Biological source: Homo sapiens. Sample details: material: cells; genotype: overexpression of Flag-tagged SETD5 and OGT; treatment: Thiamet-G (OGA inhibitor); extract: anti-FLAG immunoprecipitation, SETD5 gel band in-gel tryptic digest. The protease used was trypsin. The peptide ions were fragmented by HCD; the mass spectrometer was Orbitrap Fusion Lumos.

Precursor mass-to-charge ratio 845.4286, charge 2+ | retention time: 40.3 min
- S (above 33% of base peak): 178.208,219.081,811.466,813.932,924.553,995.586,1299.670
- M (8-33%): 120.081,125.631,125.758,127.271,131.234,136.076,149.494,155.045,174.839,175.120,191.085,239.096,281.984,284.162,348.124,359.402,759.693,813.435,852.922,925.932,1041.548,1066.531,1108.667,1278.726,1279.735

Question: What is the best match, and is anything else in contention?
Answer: M(ox)AESM(ox)LAILC(cam)HILR
Est. probability: 0.99
Other candidates: none

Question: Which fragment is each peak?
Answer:
175.120  y1
191.085  a2
219.081  b2
348.124  b3
811.466  y6
813.435  precursor-CH4SO^2
813.932  precursor-CH4SO^2+i
924.553  y7
995.586  y8
1108.667  y9

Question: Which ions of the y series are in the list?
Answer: y1, y6, y7, y8 and y9.

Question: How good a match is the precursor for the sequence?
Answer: The calculated m/z comes out at 845.4279, for an error of +0.9 ppm.

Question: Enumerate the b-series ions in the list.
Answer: b2 and b3.